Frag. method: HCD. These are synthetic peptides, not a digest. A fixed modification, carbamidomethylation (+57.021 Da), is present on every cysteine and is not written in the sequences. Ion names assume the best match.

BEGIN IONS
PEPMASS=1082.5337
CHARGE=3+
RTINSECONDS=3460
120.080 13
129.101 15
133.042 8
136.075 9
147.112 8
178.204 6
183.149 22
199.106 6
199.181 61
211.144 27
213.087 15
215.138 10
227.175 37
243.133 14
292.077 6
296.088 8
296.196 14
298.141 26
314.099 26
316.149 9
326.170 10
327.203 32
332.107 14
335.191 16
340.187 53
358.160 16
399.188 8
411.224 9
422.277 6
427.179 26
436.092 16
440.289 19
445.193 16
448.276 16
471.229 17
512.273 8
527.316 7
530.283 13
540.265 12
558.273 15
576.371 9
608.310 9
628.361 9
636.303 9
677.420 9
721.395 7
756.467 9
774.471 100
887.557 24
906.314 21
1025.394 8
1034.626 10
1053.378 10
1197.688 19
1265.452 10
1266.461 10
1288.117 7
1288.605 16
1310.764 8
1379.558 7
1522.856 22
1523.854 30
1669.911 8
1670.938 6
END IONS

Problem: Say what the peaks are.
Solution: 147.112 -> y1, 335.191 -> y3, 448.276 -> y4, 576.371 -> y5, 677.420 -> y6, 774.471 -> y7, 887.557 -> y8, 1034.626 -> y9, 1197.688 -> y10, 1310.764 -> y11, 1522.856 -> y13, 1669.911 -> y14, 1288.117 -> y21++, 227.175 -> b2, 558.273 -> b5, 129.101 -> y1-H2O, 756.467 -> y7-H2O, 540.265 -> b5-H2O, 199.181 -> a2, 530.283 -> a5, 298.141 -> DSL-H2O internal, 314.099 -> EDS-H2O internal, 316.149 -> DSL internal, 326.170 -> PDI internal, 327.203 -> PTK internal, 332.107 -> EDS internal, 340.187 -> PLE internal, 358.160 -> LED internal, 436.092 -> CCD internal, 440.289 -> LPTK internal, 445.193 -> LEDS internal, 471.229 -> PLEM internal, 527.316 -> PTKIS internal, 636.303 -> PDIYF internal, 120.080 -> Imm-F, 133.042 -> Imm-C(cam), 136.075 -> Imm-Y, 1523.854 -> y13 isotope

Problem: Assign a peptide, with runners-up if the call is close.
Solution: ILEDSLPLEMCCDFPDIYFLPTKISTK [99%]

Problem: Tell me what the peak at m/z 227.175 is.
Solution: m/z 227.175 = b2; the first 2 residues (IL), charge 1+.

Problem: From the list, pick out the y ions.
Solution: y1, y3, y4, y5, y6, y7, y8, y9, y10, y11, y13, y14 and y21.

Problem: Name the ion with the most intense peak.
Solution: The signal at m/z 774.471 is annotated y7: the last 7 residues (PTKISTK), charge 1+.

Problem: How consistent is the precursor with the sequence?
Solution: Since the calculated m/z is 1082.5321, the error works out to +1.4 ppm.